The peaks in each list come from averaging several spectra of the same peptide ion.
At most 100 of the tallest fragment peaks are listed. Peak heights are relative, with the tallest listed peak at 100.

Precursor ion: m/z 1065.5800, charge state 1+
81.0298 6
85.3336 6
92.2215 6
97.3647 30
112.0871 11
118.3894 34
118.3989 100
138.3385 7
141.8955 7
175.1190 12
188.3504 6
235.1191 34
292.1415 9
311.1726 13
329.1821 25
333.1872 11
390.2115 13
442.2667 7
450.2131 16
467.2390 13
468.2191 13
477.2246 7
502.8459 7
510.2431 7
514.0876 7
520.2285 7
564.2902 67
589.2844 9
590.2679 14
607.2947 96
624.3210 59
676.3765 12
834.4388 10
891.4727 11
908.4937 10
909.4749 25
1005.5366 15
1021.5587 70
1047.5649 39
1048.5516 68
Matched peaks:
mz,ion
175.1190,y1
333.1872,y3
390.2115,y4
624.3210,y6
329.1821,b4
442.2667,b5
676.3765,b7
834.4388,b9
891.4727,b10
510.2431,y5-NH3
607.2947,y6-NH3
1047.5649,precursor-H2O
1048.5516,precursor-NH3
235.1191,internal-PH
292.1415,internal-PHG
450.2131,internal-PHGTG
112.0871,immonium R-NH3
Ranked matches: {"GATVLPHGTGR": "confident"}
Explained intensity: 48%
Bond coverage: 6 of 10
Organism: Escherichia coli

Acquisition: Sample origin: Escherichia coli. Precursors were fragmented using HCD.